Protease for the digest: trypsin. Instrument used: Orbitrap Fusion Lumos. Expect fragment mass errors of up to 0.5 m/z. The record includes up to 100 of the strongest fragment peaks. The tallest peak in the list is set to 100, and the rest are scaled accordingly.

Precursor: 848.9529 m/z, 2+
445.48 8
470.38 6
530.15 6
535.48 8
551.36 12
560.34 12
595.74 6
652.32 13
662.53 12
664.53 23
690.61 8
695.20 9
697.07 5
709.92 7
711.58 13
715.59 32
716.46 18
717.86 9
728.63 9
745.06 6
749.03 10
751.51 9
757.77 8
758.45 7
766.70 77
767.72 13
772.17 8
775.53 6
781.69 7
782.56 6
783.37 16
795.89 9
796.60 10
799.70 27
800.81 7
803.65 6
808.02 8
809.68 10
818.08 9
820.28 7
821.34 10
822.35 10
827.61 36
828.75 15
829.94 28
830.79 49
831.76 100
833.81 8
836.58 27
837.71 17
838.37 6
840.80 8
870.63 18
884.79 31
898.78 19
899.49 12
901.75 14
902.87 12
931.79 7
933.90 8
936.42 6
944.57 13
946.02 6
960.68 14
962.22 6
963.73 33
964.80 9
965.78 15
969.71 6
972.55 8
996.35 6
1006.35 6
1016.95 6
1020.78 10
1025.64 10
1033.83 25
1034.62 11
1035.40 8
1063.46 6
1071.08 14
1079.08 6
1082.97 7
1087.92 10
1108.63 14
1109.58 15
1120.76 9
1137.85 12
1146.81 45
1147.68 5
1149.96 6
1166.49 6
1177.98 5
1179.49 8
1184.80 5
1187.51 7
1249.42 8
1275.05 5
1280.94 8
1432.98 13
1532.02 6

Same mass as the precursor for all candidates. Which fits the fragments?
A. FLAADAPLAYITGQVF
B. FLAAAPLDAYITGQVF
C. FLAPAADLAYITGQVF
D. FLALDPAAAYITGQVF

The peptide is FLALDPAAAYITGQVF (D). Count of matched b and y ions: 12 for A, 10 for B, 10 for C and 15 for D.

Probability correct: 0.99
Fragment matches:
551.36  y5
664.53  y6 +I
827.61  y7 +Y
898.78  y8 +A
969.71  y9 +A
1137.85  y11 +PA
445.48  b4
560.34  b5 +D
728.63  b7 +PA
799.70  b8 +A
870.63  b9 +A
1033.83  b10 +Y
1146.81  b11 +I
1432.98  b14 +TGQ
1120.76  y11-NH3
781.69  b8-H2O
800.81  b8 13C
828.75  y7 13C
1147.68  b11 13C